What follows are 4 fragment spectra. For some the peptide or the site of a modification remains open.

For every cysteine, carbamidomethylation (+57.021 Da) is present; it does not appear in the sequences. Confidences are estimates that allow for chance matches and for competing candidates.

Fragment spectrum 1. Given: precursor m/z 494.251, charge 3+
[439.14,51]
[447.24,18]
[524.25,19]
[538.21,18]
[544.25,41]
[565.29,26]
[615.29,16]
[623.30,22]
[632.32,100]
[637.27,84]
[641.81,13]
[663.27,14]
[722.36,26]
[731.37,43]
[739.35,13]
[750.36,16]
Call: VVDLADIVANNWK plus an aluminium ion in place of three protons (+23.958 Da), site not determined (40%)
Ion assignments:
[439.14,51] unknown
[447.24,18] y_3
[524.25,19] unknown
[538.21,18] unknown
[544.25,41] y_4-NH3
[565.29,26] unknown
[615.29,16] y_5-NH3
[623.30,22] unknown
[632.32,100] y_5
[637.27,84] b_6
[641.81,13] y_11++
[663.27,14] unknown
[722.36,26] a_7
[731.37,43] y_6
[739.35,13] unknown
[750.36,16] b_7

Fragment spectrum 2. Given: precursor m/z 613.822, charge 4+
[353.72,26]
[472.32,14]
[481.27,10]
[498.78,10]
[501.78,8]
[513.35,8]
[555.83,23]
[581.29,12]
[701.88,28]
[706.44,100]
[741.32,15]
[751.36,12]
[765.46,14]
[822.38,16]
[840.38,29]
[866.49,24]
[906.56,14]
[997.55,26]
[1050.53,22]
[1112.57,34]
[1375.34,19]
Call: SGDGVSHTVPIYEGFSLPHAILR (90%)
Formula: C111H170N30O33
Intensity explained: 62%
Stretches of unproven order: S1-T8, P10-I11, Y12-E13, G14-F15, S16-L17, P18-H19, A20-R23
Ion assignments:
[353.72,26] y_6++
[472.32,14] y_4
[481.27,10] unknown
[498.78,10] unknown
[501.78,8] unknown
[513.35,8] unknown
[555.83,23] y_10++
[581.29,12] unknown
[701.88,28] y_12++
[706.44,100] y_6
[741.32,15] b_8
[751.36,12] unknown
[765.46,14] unknown
[822.38,16] b_9-H2O
[840.38,29] b_9
[866.49,24] unknown
[906.56,14] y_8
[997.55,26] unknown
[1050.53,22] b_11
[1112.57,34] unknown
[1375.34,19] unknown

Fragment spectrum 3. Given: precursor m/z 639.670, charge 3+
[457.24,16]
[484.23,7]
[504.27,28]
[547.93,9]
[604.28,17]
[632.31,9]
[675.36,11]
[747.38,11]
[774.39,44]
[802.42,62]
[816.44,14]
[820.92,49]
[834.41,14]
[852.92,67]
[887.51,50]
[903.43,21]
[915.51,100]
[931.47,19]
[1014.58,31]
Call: VINDRFGIVEGLM[+15.9949]TTVH (90%)
Formula: C84H137N23O26S
Intensity explained: 79%
Stretches of unproven order: V1-I2, N3-G7, G11-L12, T14-H17
Ion assignments:
[457.24,16] y_4
[484.23,7] unknown
[504.27,28] unknown
[547.93,9] unknown
[604.28,17] y_5
[632.31,9] unknown
[675.36,11] unknown
[747.38,11] unknown
[774.39,44] y_7
[802.42,62] b_7
[816.44,14] unknown
[820.92,49] y_15-CH4SO++
[834.41,14] unknown
[852.92,67] y_15++
[887.51,50] a_8
[903.43,21] y_8
[915.51,100] b_8
[931.47,19] unknown
[1014.58,31] b_9

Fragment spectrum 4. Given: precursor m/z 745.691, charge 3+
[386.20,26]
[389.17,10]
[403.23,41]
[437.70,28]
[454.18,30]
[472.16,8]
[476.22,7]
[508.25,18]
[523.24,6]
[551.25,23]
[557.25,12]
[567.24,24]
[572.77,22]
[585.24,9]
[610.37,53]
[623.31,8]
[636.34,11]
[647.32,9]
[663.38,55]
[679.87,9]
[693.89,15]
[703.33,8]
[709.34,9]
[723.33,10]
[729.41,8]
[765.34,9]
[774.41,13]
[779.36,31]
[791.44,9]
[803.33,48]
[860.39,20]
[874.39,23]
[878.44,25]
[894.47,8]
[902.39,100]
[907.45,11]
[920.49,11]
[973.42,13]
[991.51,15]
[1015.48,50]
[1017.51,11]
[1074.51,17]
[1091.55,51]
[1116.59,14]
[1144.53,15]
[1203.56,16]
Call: LGEHNIDVLEGNEQFINAAK with an aluminium ion in place of three protons (+23.958 Da) (unlocalised) (40%)
Ion assignments:
[386.20,26] y_4-NH3
[389.17,10] unknown
[403.23,41] y_4
[437.70,28] unknown
[454.18,30] unknown
[472.16,8] unknown
[476.22,7] unknown
[508.25,18] b_9++
[523.24,6] unknown
[551.25,23] unknown
[557.25,12] unknown
[567.24,24] unknown
[572.77,22] b_10++
[585.24,9] unknown
[610.37,53] unknown
[623.31,8] unknown
[636.34,11] unknown
[647.32,9] unknown
[663.38,55] y_6
[679.87,9] unknown
[693.89,15] unknown
[703.33,8] unknown
[709.34,9] unknown
[723.33,10] unknown
[729.41,8] unknown
[765.34,9] unknown
[774.41,13] y_7-NH3
[779.36,31] unknown
[791.44,9] y_7
[803.33,48] b_7
[860.39,20] b_15++
[874.39,23] unknown
[878.44,25] unknown
[894.47,8] unknown
[902.39,100] b_8
[907.45,11] unknown
[920.49,11] y_8
[973.42,13] unknown
[991.51,15] unknown
[1015.48,50] b_9
[1017.51,11] y_9-NH3
[1074.51,17] y_10-NH3
[1091.55,51] y_10
[1116.59,14] unknown
[1144.53,15] b_10
[1203.56,16] y_11-NH3

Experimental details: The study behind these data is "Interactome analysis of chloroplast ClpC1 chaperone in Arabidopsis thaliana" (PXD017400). The specimen is from Arabidopsis thaliana. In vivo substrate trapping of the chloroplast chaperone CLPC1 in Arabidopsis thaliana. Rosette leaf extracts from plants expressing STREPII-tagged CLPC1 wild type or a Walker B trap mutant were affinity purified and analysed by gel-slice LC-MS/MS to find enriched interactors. The peptides result from digestion with trypsin. MS used: Q Exactive.